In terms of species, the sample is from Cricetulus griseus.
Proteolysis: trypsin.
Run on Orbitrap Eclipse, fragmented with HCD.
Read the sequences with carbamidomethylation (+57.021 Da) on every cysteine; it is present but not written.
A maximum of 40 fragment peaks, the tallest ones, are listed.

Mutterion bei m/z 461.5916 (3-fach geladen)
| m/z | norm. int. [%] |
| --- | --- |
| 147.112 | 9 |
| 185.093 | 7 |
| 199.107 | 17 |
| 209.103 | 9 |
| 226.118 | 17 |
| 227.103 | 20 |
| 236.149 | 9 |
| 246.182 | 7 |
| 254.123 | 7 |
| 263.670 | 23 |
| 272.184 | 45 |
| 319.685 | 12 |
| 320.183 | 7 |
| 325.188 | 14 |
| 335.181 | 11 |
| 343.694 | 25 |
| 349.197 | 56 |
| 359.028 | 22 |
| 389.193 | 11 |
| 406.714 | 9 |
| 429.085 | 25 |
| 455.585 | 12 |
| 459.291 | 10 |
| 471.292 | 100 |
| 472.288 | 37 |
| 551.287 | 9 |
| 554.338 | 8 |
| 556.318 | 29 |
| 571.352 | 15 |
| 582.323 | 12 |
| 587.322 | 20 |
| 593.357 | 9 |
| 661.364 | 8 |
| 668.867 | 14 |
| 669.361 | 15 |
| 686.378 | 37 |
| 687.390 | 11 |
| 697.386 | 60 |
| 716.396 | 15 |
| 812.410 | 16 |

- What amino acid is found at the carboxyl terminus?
  Lysine (K).

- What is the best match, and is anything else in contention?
  - KKGSAVDPEPQVK - 0.99

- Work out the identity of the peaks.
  {"y4": 471.292, "y6": 697.386, "y6(2+)": 349.197, "b7": 686.378, "b5": 472.288, "b7(2+)": 343.694, "int. PE": 227.103, "int. PE-28": 199.107, "int. PQ": 226.118, "y7": 812.410, "b7-17": 669.361, "b6": 571.352, "int. PQV": 325.188, "p-18(3+)": 455.585, "y5-18": 582.323, "b7-17(2+)": 335.181, "y1": 147.112, "y4(2+)": 236.149, "y7(2+)": 406.714, "y2": 246.182}

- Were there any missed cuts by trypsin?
  The number of missed sites is 2: after K1 and K2.